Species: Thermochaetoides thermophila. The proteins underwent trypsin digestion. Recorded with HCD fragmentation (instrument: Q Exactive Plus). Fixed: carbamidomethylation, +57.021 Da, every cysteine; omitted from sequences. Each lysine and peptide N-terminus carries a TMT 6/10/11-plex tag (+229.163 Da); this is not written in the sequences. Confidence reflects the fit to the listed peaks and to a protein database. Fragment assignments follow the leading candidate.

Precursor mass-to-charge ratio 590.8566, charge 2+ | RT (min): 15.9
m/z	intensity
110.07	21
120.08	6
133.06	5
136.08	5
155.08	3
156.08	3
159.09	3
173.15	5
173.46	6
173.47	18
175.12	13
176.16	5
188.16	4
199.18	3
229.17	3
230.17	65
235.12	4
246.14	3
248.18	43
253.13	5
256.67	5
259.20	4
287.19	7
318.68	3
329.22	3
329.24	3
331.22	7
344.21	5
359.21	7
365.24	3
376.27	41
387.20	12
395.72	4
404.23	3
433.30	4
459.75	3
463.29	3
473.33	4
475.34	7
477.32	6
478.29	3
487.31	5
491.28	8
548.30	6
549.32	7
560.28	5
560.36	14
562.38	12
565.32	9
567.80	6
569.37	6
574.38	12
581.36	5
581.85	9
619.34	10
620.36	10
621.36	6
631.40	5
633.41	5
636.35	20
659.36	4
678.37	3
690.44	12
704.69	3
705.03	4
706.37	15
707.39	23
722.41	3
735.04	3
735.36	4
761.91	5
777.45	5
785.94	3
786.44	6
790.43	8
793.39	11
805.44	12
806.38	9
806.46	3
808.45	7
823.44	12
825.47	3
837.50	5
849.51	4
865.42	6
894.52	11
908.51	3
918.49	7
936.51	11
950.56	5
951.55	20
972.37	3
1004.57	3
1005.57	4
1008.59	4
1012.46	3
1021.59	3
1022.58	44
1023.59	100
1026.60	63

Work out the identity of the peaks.
  376.27 y1
  475.34 y2
  562.38 y3
  633.41 y4
  690.44 y5
  837.50 y6
  894.52 y7
  287.19 b1
  344.21 b2
  491.28 b3
  548.30 b4
  619.34 b5
  706.37 b6
  805.44 b7
  259.20 a1
  463.29 a3
  581.85 precursor-H2O^2+
  120.08 imm(F)
  230.17 cleaved tag

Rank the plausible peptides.
GGFGASVK
Confidence in the match: near certain, 99%
Lower-ranked matches: -

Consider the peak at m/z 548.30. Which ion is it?
m/z 548.30 corresponds to b4, i.e. the first 4 residues (GGFG), charge 1+.

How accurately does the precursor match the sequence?
The calculated m/z is 590.8582, so the error is -2.6 ppm.

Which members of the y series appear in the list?
y1, y2, y3, y4, y5, y6 and y7.